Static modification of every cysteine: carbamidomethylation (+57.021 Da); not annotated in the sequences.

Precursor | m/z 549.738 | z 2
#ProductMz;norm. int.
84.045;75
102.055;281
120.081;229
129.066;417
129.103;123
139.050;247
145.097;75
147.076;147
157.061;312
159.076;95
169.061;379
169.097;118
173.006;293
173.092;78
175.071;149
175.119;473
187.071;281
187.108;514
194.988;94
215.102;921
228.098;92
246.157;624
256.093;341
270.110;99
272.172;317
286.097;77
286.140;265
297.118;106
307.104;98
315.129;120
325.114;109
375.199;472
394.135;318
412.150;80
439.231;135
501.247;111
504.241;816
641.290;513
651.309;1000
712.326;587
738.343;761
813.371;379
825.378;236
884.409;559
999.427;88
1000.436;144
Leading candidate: EGSSSFEEAR [99%]
Modified residues: none
Formula: C44H67N13O20
Explained intensity: 49%
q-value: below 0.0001
Protein match: Ketol-acid reductoisomerase, chloroplastic (THAPSDRAFT_23228, B8C486)
Residues: 113-122
Precursor neutral mass: 1097.461 Da
Order not fixed by the main ion series: E1-G2
Fragment assignments: 84.045 (imm(E-18)) | 102.055 (a1) | 120.081 (imm(F)) | 147.076 (internal-SS-28) | 157.061 (internal-SS-18) | 159.076 (a2) | 169.061 (b2-18) | 175.071 (internal-SS) | 175.119 (y1) | 187.071 (b2) | 246.157 (y2) | 256.093 (b3-18) | 375.199 (y3) | 504.241 (y4) | 651.309 (y5) | 738.343 (y6) | 825.378 (y7)
Probably co-isolated: VDATASDTYR [z=2] - 215.102 (b2) | 286.140 (b3) | 439.231 (y3) | 641.290 (y5) | 712.326 (y6) | 813.371 (y7) | 884.409 (y8)

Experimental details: Sample conditions: organism: Thalassiosira pseudonana; strain: CCMP1335; material: whole cells; treatment: zinc added (no cobalt); time: log phase; medium: EDTA-buffered trace metal seawater medium. The digesting enzyme was trypsin. Measurements were performed with Q Exactive as the instrument.